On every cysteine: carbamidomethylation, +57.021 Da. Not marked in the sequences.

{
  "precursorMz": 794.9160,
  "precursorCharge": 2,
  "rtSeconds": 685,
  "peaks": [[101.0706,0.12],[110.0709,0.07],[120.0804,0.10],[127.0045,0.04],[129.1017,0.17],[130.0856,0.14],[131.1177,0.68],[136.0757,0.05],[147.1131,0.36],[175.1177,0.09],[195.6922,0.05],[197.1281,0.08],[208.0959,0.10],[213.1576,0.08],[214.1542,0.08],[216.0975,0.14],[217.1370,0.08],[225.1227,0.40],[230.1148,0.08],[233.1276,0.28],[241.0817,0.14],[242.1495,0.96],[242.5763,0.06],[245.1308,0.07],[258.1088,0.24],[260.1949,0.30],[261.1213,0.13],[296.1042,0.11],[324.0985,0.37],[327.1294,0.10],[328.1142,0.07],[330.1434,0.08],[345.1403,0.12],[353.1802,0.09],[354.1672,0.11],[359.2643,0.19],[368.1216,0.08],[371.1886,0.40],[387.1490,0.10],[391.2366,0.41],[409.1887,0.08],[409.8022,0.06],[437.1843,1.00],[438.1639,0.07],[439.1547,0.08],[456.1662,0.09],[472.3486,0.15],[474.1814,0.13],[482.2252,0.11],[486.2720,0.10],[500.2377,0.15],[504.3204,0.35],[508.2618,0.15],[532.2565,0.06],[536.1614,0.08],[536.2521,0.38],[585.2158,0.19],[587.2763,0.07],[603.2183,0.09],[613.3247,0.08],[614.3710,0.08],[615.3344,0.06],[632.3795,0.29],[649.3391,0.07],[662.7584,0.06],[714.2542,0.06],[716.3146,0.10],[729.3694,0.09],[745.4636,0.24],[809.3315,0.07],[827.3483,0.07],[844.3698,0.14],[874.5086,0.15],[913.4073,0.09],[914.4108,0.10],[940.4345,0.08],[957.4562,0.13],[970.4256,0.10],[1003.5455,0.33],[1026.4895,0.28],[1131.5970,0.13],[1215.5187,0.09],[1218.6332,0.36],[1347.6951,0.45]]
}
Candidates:
* LQESQEEIQIMIK (99%)
Mods: none | Chemical formula: C68H117N17O24S | Calculated monoisotopic mass: 1587.8178 Da | Precursor mass error: -0.2 ppm | Bonds covered: 11 of 12 | Precursor neutral mass: 1587.817 Da
Peak identities: imm. Q 101.0706, y1-H2O 129.1017, y1-NH3 130.0856, y1 147.1131, a2 214.1542, SQ internal 216.0975, IM-CO internal 217.1370, b2-NH3 225.1227, QE-CO internal 230.1148, b2 242.1495, IM internal 245.1308, QE internal 258.1088, y2 260.1949, QES-H2O internal 327.1294, QES internal 345.1403, b3-H2O 353.1802, b3-NH3 354.1672, b3 371.1886, QEE internal 387.1490, y3 391.2366, ESQE internal 474.1814, IQIM internal 486.2720, QEEI internal 500.2377, y4 504.3204, y5 632.3795, y12-H2O++ 729.3694, y6 745.4636, b7-NH3 827.3483, b7 844.3698, y7 874.5086, b8-NH3 940.4345, b8 957.4562, y8 1003.5455, y9 1131.5970, y10 1218.6332, y11 1347.6951

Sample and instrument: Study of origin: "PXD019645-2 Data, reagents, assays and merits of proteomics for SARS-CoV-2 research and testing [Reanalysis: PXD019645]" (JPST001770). Cleaved with trypsin. Instrument | Orbitrap Fusion Lumos.